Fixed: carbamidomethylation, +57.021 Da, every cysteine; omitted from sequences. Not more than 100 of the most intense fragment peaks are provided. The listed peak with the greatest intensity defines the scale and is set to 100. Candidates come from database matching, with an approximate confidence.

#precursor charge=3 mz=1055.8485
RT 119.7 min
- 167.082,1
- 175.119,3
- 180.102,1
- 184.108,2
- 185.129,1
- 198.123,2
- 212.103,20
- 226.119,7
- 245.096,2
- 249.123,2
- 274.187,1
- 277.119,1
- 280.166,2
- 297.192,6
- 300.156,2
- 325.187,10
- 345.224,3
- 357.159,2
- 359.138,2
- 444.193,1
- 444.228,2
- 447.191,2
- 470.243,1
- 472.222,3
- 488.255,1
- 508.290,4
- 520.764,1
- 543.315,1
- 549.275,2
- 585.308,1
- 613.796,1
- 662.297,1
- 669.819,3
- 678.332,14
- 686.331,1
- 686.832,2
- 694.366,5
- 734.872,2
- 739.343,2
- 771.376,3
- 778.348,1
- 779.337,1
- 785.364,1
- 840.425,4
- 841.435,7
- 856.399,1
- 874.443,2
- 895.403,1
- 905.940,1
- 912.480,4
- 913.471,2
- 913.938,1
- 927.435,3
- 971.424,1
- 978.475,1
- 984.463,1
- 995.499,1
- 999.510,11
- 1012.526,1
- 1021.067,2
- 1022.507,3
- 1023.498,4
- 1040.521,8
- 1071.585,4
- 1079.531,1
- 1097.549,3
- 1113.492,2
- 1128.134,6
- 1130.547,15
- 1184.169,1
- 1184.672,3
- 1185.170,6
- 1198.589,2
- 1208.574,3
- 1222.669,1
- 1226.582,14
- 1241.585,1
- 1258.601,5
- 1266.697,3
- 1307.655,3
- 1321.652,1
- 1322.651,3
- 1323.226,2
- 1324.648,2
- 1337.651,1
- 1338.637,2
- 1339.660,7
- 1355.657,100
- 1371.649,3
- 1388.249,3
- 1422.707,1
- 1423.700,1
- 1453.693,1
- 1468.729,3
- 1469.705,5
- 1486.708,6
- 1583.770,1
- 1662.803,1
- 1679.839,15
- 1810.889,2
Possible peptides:
- IAATME[Dehydrated]NAQKGEIM[Oxidation]PNIPQMSAFWYAVR [75%]
- IAAT[Dehydrated]MENAQKGEIM[Oxidation]PNIPQMSAFWYAVR [5%]
- something else [20%]
Measured neutral mass: 3164.524 Da
Interpreted peaks for the leading candidate:
  175.119 y(1)
  274.187 y(2)
  345.224 y(3)
  508.290 y(4)
  694.366 y(5)
  841.435 y(6)
  912.480 y(7)
  999.510 y(8)
  1130.547 y(9)
  1258.601 y(10)
  1355.657 y(11)
  678.332 y(11)^2+
  1468.729 y(12)
  734.872 y(12)^2+
  1679.839 y(14)
  840.425 y(14)^2+
  913.938 y(15)^2+
  185.129 b(2)
  488.255 b(5)
  1040.521 b(10)
  520.764 b(10)^2+
  1097.549 b(11)
  549.275 b(11)^2+
  1226.582 b(12)
  613.796 b(12)^2+
  1339.660 b(13)
  1486.708 b(14)
  1583.770 b(15)
  1810.889 b(17)
  905.940 b(17)^2+
  1241.585 y(10)-17
  1337.651 y(11)-18
  1338.637 y(11)-17
  669.819 y(11)-17^2+
  1662.803 y(14)-17
  470.243 b(5)-18
  895.403 b(9)-17
  1022.507 b(10)-18
  1023.498 b(10)-17
  1079.531 b(11)-18
  1208.574 b(12)-18
  1321.652 b(13)-18
  1322.651 b(13)-17
  1422.707 b(14)-64
  1012.526 a(10)
  1198.589 a(12)
  184.108 int. PN-28
  198.123 int. PQ-28
  212.103 int. PN
  226.119 int. PQ
  245.096 int. M[Oxidation]P
  300.156 int. GEI
  325.187 int. PNI
  357.159 int. PQM
  359.138 int. M[Oxidation]PN
  444.193 int. PQMS
  447.191 int. GEIM[Oxidation]
  472.222 int. IM[Oxidation]PN
  662.297 int. PQMSAF
  1423.700 b(14)-64 isotope

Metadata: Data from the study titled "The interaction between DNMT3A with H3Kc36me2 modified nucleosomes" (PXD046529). The sample derives from Homo sapiens. Sample details: material: recombinant DNMT3A1 (1-427) in complex with H3Kc36me2 nucleosomes; treatment: EDC/sulfo-NHS cross-linking; extract: gel bands above DNMT3A1 1-427, tryptic digest. Digestion of the proteins employed trypsin. Run on Orbitrap Fusion Lumos.